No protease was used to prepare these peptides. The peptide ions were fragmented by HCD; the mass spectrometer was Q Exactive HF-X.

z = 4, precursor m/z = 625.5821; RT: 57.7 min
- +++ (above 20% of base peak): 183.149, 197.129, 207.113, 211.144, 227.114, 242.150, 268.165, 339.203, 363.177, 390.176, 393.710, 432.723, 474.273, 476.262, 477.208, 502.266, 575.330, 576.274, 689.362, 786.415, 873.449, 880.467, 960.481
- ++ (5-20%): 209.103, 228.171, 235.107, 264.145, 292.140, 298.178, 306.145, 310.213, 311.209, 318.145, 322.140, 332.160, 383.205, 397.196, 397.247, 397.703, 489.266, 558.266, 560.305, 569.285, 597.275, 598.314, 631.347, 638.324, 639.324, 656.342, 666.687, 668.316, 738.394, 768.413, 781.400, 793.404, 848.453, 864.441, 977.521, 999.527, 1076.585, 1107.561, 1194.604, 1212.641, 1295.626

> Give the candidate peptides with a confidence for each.
PVAAYPGHAIVKTSFSSPIVSYAH 0.99

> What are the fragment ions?
576.274  y5
197.129  b2
477.208  y4
786.415  y7
183.149  internal-PI-CO
227.114  y2
268.165  b3
393.710  y7²⁺
339.203  b4
211.144  internal-PI
575.330  internal-PGHAIV
689.362  y6
207.113  internal-AY-CO
476.262  internal-PGHAI
390.176  y3
502.266  b5
363.177  internal-PGHA
960.481  y9
873.449  y8
474.273  a5
242.150  internal-VAA
432.723  b9²⁺
310.213  internal-PIV
1076.585  b11
209.103  y2-H2O
235.107  internal-AY
631.347  internal-PIVSYA
656.342  b7
292.140  internal-PGH
864.441  b9
977.521  b10
332.160  internal-AYP
1295.626  y12
306.145  internal-AAY
999.527  y19²⁺
311.209  a4
1107.561  y10
397.247  internal-SPIV
489.266  b10²⁺
560.305  internal-PIVSY
322.140  internal-SFS
228.171  internal-VK
848.453  b17-H2O²⁺
318.145  internal-YPG
298.178  internal-SPI
793.404  b8
558.266  y5-H2O
666.687  y19³⁺
638.324  b7-H2O

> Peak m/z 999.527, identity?
Ion: y19²⁺. m/z: 999.527. Corresponds to the last 19 residues (PGHAIVKTSFSSPIVSYAH), charge 2+.

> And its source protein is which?
Uncharacterized protein (HERILL_LOCUS7056, A0A7R8UP86), residues 181 to 204; the same sequence is also encoded elsewhere (other genes: 5).

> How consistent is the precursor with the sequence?
m/z (calc) = 625.5812; error = +1.4 ppm.

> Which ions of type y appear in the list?
y2, y3, y4, y5, y6, y7, y8, y9, y10, y12 and y19.